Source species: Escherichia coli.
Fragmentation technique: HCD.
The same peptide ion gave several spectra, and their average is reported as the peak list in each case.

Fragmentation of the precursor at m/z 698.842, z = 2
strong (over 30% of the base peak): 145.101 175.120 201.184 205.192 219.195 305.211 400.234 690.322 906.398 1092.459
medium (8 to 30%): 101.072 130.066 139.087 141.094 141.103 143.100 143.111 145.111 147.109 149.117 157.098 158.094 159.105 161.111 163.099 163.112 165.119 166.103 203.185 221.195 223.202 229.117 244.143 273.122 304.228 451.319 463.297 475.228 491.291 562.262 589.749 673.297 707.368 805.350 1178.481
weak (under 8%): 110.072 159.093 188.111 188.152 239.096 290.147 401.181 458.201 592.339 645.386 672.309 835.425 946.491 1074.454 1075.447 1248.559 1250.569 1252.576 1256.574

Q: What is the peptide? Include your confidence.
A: [iTRAQ8plex]-WTDQSGQDR (very high, 99%)

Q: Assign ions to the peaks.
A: 101.072 [Q immonium] | 158.094 [y1-NH3] | 159.093 [W immonium] | 175.120 [y1] | 273.122 [y2-NH3] | 290.147 [y2] | 305.211 [whole tag] | 401.181 [y3-NH3] | 458.201 [y4-NH3] | 463.297 [a1] | 475.228 [y4] | 491.291 [b1] | 562.262 [y5] | 592.339 [b2] | 672.309 [y6-H2O] | 673.297 [y6-NH3] | 690.322 [y6] | 707.368 [b3] | 805.350 [y7] | 835.425 [b4] | 906.398 [y8]

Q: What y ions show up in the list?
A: y1, y2, y4, y5, y6, y7 and y8.